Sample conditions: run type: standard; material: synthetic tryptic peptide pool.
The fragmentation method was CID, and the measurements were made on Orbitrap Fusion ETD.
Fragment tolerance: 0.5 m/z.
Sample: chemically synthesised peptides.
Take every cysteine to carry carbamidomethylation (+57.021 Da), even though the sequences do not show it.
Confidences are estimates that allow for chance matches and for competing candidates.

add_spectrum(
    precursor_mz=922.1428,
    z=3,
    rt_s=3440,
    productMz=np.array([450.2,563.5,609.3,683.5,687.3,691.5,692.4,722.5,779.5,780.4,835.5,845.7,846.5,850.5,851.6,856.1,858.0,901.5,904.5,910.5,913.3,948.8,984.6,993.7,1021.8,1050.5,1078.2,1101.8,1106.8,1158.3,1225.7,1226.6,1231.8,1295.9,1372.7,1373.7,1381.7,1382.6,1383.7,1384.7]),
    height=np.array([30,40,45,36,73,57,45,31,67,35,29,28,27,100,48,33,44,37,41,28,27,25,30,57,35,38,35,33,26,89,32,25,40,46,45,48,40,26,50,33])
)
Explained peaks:
y(3) +FQR: 450.2
y(4) +L: 563.5
y(6) +SE: 779.5
y(7) +A: 850.5
y(9) +SL: 1050.5
y(12) +PYA: 1381.7
y(12)^2+: 691.5
b(11): 1225.7
b(13) +SA: 1383.7
b(16)^2+ +PYA: 858.0
b(17)^2+ +S: 901.5
b(19)^2+ +LA: 993.7
b(21)^2+ +SE: 1101.8
b(22)^2+ +L: 1158.3
b(23)^2+ +F: 1231.8
b(24)^2+ +Q: 1295.9
b(18)-18^2+: 948.8
y(6) iso1: 780.4
y(7) iso1: 851.6
b(11) iso1: 1226.6
y(12) iso1: 1382.6
b(13) iso1: 1384.7
Rank 1: PLALSYLCHAVSAPYASLASELFQR
Confidence in the match: 90%
Other candidates: -
Formula: C126H194N32O36S | Calculated mass: 2763.4054 Da | Precursor error: +0.4 ppm | Explained intensity: 60% | Measured neutral mass: 2763.407 Da | Cleavage: one end was not made by the enzyme